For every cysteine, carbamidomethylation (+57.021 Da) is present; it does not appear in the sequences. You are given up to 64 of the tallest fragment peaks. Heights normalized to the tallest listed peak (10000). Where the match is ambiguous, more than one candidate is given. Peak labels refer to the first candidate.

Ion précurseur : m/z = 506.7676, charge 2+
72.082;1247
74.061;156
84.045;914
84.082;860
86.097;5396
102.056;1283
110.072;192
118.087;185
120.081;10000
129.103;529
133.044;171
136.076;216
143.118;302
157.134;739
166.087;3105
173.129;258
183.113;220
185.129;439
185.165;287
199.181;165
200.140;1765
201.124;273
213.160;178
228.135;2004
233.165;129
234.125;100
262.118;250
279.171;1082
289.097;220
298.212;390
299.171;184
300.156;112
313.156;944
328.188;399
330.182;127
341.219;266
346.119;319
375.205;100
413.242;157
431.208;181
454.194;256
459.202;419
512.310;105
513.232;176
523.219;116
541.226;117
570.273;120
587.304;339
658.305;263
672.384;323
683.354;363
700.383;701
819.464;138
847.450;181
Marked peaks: 166.087 y(1) +F; 313.156 y(2) +F; 587.304 b(5); 700.383 b(6) +L; 847.450 b(7) +F; 570.273 b(5)-NH3; 683.354 b(6)-NH3; 672.384 a(6); 289.097 int. CQ; 299.171 int. QGL; 346.119 int. CQG; 459.202 int. LCQG; 84.045 imm. Q-NH3; 84.082 imm. K-NH3; 86.097 imm. L/I; 120.081 imm. F; 133.044 imm. C(cam)
Leading candidate: KLCQGLFF
Certainty: 0.30
Neutral mass: 1011.521 Da

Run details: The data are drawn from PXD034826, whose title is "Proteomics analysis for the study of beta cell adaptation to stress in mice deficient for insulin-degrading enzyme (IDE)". The sample material stems from Mus musculus. Conditions of this sample: strain: NOD; material: pancreatic islets. Protease for the digest: trypsin. Acquired on timsTOF. The software merged each recognised isotope cluster into one peak at charge 1.